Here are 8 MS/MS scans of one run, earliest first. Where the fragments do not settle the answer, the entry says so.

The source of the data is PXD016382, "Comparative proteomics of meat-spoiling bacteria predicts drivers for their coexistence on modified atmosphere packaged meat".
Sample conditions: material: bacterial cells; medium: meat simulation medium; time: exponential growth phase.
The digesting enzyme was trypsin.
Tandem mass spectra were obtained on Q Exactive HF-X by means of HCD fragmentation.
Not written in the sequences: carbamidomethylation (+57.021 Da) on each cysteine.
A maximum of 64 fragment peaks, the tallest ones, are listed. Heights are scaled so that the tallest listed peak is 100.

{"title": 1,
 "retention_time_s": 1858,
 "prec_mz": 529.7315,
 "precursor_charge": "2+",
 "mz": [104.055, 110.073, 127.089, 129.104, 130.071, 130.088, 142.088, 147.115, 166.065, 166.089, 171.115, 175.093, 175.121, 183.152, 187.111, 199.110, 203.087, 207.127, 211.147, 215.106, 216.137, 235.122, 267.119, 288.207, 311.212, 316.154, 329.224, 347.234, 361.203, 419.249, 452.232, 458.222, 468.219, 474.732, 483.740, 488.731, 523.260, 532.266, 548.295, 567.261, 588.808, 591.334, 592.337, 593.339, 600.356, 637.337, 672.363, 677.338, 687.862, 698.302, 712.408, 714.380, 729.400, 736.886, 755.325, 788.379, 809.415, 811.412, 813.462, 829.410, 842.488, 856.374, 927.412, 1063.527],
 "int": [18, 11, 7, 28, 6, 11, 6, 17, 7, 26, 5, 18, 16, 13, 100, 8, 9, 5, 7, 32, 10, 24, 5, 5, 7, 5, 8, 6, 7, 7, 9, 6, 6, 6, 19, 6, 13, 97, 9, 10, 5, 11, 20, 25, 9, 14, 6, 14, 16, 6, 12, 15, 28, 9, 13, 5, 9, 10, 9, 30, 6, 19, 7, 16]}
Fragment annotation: {"104.055": "M immonium", "175.093": "a2", "175.121": "y1", "203.087": "b2", "452.232": "y3", "567.261": "y4", "698.302": "y5", "755.325": "y6", "856.374": "y7", "927.412": "y8"}
Hits:
1. MATGMDYNR	90%

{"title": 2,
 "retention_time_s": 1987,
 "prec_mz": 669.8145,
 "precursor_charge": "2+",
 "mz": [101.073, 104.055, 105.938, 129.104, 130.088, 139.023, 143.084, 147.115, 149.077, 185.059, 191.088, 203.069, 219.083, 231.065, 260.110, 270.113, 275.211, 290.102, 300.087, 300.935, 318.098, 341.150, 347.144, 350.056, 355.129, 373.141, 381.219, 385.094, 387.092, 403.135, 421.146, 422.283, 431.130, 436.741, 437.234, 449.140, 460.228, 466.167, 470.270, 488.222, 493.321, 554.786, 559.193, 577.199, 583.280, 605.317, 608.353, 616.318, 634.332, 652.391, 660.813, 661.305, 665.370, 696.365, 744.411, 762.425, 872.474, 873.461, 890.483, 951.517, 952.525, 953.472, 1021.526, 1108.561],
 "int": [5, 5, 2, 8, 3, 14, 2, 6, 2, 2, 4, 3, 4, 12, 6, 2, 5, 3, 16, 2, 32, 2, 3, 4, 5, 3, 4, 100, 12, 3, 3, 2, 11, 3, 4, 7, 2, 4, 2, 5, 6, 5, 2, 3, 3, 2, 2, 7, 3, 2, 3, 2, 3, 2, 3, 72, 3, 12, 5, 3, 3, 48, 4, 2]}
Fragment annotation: {"101.073": "Q immonium", "104.055": "M immonium", "129.104": "y1-H2O", "130.088": "y1-NH3", "147.115": "y1", "191.088": "internal SM-CO", "203.069": "a2", "219.083": "internal SM", "231.065": "b2", "260.110": "internal MQ", "270.113": "internal PGD", "275.211": "y2", "290.102": "a3", "300.087": "b3-H2O", "318.098": "b3", "341.150": "internal PGDA", "347.144": "internal SMQ", "421.146": "a4", "422.283": "y3", "431.130": "b4-H2O", "436.741": "y8-H2O^2+", "437.234": "y8-NH3^2+", "449.140": "b4", "488.222": "internal PGDAF", "493.321": "y4", "554.786": "y10^2+", "559.193": "b5-H2O", "577.199": "b5", "608.353": "y5", "616.318": "internal PGDAFK", "660.813": "p-H2O^2+", "661.305": "p-NH3^2+", "665.370": "y6", "744.411": "y7-H2O", "762.425": "y7", "872.474": "y8-H2O", "873.461": "y8-NH3", "890.483": "y8", "1021.526": "y9", "1108.561": "y10"}
Hits:
1. DDSMQPGDAFKK	99%

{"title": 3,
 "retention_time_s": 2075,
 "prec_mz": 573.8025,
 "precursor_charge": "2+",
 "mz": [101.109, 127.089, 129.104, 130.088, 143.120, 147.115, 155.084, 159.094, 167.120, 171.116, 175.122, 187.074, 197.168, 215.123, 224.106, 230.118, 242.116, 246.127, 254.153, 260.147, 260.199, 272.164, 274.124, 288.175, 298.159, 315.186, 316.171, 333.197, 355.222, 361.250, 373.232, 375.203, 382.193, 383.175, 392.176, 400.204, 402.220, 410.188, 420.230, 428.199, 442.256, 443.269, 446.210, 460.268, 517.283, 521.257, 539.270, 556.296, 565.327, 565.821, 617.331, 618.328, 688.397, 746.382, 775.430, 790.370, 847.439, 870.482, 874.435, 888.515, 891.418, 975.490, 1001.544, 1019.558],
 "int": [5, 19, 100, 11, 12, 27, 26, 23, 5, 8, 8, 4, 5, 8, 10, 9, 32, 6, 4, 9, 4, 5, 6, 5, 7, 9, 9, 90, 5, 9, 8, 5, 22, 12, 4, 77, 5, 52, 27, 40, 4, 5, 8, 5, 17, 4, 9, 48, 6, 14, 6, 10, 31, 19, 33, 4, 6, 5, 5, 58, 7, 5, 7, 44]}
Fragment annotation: {"143.120": "a2", "171.116": "b2", "175.122": "y1", "254.153": "b3-H2O", "272.164": "b3", "375.203": "y3", "617.331": "y5", "746.382": "y6", "874.435": "y7", "975.490": "y8"}
Hits:
1. GLTQEELAER isolated at M+1	80%

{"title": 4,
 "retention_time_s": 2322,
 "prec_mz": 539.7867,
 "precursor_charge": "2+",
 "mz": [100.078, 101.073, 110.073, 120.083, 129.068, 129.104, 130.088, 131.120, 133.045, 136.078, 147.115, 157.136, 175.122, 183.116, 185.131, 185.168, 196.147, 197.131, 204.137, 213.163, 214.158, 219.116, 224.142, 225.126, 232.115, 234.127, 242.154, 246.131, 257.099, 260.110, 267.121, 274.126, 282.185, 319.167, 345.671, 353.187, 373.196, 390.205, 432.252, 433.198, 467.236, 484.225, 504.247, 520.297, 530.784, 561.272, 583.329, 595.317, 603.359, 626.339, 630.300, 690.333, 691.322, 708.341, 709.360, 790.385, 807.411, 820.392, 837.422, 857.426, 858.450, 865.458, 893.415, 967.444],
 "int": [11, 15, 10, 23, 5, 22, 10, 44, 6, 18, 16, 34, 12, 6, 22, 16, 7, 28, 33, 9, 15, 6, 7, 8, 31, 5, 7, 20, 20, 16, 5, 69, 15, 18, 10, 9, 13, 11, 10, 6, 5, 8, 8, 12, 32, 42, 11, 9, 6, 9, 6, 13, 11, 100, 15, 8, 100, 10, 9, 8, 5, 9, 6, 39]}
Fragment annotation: {"101.073": "a1", "129.104": "y1-H2O", "130.088": "y1-NH3", "136.078": "Y immonium", "147.115": "y1", "204.137": "y2", "214.158": "a2", "224.142": "b2-H2O", "225.126": "b2-NH3", "242.154": "b2", "319.167": "y3", "353.187": "b3-NH3", "432.252": "y4", "467.236": "b4-NH3", "530.784": "p-H2O^2+", "595.317": "y5", "630.300": "b5-NH3", "709.360": "y6", "820.392": "y7-NH3", "837.422": "y7", "857.426": "b7-H2O"}
Hits:
1. QLQNYLDGK	99%

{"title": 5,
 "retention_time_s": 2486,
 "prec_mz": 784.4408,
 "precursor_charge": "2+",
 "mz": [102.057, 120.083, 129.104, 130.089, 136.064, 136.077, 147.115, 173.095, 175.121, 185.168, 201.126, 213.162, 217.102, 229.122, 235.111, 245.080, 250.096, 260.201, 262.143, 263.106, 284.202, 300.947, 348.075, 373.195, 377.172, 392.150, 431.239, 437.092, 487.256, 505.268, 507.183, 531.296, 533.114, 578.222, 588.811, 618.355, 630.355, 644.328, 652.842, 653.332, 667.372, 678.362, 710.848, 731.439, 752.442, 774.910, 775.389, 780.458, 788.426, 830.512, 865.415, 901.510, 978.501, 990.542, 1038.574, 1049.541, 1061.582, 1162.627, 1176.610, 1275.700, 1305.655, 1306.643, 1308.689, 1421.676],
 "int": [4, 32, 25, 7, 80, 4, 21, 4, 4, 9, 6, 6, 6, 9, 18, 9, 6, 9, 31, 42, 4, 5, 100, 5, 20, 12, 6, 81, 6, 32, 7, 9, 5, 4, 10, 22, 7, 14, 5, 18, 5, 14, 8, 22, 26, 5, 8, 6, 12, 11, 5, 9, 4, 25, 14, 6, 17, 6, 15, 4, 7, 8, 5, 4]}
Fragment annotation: {"102.057": "E immonium", "129.104": "y1-H2O", "130.089": "y1-NH3", "147.115": "y1", "185.168": "a2", "213.162": "b2", "260.201": "y2", "284.202": "b3", "431.239": "b4", "630.355": "y6", "667.372": "b6", "678.362": "y13^2+", "752.442": "p-CH4SO^2+", "780.458": "b7", "788.426": "y8", "901.510": "y9", "1038.574": "y10", "1308.689": "b13"}
Hits:
1. VIAM[Oxidation]VHLGTPSGEIK	90%
Likely co-fragmented peptide: FDENACVIIKDDK, 2+, precursor 783.89. Ions: y2 262.143, b2 263.106, y3 377.172, b3 392.150, y4 505.268, y5 618.355, y6 731.439, y7 830.512, y8 990.542, y9 1061.582

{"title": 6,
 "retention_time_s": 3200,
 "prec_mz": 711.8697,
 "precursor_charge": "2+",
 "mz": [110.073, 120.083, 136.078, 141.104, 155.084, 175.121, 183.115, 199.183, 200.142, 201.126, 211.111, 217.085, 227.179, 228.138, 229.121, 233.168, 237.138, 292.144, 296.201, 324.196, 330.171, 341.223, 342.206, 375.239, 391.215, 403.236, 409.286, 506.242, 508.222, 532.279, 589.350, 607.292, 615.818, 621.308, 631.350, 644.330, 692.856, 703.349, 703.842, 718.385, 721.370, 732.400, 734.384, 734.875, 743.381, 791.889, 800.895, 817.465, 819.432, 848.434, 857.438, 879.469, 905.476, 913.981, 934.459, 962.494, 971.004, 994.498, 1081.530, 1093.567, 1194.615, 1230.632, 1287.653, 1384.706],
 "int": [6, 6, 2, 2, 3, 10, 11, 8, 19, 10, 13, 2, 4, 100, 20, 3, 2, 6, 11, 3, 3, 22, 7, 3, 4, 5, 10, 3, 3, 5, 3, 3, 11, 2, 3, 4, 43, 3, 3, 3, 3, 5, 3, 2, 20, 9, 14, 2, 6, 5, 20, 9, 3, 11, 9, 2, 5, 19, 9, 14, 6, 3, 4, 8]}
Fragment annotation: {"120.083": "F immonium", "175.121": "y1", "201.126": "a2", "211.111": "b2-H2O", "229.121": "b2", "324.196": "b3-H2O", "342.206": "b3", "375.239": "y3", "703.349": "p-NH3^2+", "718.385": "y6", "819.432": "y7", "934.459": "y8", "1081.530": "y9", "1194.615": "y10"}
Hits:
1. VELFDTEVDSIR	85%
2. VELFDTEVDSLR	15%

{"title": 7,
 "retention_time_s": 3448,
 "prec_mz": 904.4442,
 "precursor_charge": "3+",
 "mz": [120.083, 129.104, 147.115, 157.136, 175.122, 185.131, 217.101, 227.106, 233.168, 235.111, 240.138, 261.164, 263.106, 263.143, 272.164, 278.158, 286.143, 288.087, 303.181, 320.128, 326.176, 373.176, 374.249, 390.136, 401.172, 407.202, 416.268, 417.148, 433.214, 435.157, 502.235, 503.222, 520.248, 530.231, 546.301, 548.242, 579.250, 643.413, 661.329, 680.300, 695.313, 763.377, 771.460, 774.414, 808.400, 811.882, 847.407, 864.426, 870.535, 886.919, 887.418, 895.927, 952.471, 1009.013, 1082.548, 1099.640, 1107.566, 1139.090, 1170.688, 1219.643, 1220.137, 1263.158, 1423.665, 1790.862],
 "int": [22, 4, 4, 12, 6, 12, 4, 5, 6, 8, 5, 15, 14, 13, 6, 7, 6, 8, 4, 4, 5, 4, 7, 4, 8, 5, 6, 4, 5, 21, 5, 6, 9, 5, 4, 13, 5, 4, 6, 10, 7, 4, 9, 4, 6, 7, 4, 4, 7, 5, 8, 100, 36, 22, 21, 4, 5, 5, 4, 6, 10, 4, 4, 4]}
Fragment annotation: {"120.083": "F immonium", "129.104": "y1-H2O", "147.115": "y1", "233.168": "internal LF-CO", "235.111": "a2", "240.138": "internal PAA", "261.164": "internal LF", "263.106": "b2", "278.158": "y2", "286.143": "internal GDL", "288.087": "internal DGD", "320.128": "b3", "374.249": "internal LFL", "401.172": "internal DGDL", "407.202": "y3", "417.148": "b4-H2O", "433.214": "internal GDLF", "435.157": "b4", "520.248": "a5", "530.231": "b5-H2O", "548.242": "b5", "579.250": "y5", "680.300": "y6", "695.313": "b6", "808.400": "b7", "811.882": "y15^2+", "847.407": "y16^2+", "864.426": "y8", "886.919": "y17-H2O^2+", "887.418": "y17-NH3^2+", "895.927": "y17^2+", "952.471": "y18^2+", "1009.013": "y19^2+", "1082.548": "y20^2+", "1139.090": "y21^2+", "1423.665": "y13", "1790.862": "y17"}
Hits:
1. FDGDLFLLPAAQNSDKDAITGDEMK	99%
Likely co-fragmented peptide: ALSPEVVGEEHYEVATQVQQVLQR, 3+, precursor 903.81. Ions: y1 175.122, b2 185.131, b3 272.164, y2 303.181, y3 416.268, y6 771.460, y9 1099.640

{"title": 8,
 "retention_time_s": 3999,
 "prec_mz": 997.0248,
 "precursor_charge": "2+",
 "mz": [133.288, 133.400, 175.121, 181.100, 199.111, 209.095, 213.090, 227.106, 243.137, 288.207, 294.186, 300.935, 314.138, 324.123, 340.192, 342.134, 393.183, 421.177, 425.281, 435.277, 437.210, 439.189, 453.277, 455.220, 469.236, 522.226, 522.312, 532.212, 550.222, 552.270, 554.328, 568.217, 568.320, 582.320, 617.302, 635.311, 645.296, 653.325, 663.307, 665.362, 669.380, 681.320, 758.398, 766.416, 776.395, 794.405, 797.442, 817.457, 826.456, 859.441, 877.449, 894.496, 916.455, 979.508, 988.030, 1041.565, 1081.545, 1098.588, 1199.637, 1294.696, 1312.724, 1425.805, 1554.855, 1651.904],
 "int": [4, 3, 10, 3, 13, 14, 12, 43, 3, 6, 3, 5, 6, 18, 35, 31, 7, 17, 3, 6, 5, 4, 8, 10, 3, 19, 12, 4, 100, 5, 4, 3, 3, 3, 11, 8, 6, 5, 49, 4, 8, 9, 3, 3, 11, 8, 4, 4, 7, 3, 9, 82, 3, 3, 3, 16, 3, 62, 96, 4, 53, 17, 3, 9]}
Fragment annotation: {"175.121": "y1", "199.111": "a2", "209.095": "b2-H2O", "213.090": "internal PD", "227.106": "b2", "243.137": "internal EL", "288.207": "y2", "314.138": "a3", "324.123": "b3-H2O", "340.192": "internal PEL", "342.134": "b3", "421.177": "b4-H2O", "435.277": "y3", "439.189": "b4", "453.277": "internal PELL", "455.220": "internal DPEL", "522.312": "y4", "550.222": "b5-H2O", "552.270": "internal PDPEL", "554.328": "internal PELLT", "653.325": "a6", "663.307": "b6-H2O", "665.362": "internal PDPELL", "669.380": "y5", "681.320": "b6", "776.395": "b7-H2O", "794.405": "b7", "797.442": "y6", "817.457": "y14-H2O^2+", "826.456": "y14^2+", "877.449": "b8-H2O", "894.496": "y7", "1041.565": "y8", "1081.545": "b10-H2O", "1098.588": "y9", "1199.637": "y10", "1312.724": "y11", "1425.805": "y12", "1554.855": "y13", "1651.904": "y14"}
Hits:
1. EPDPELLTGFPQFSFLR	99%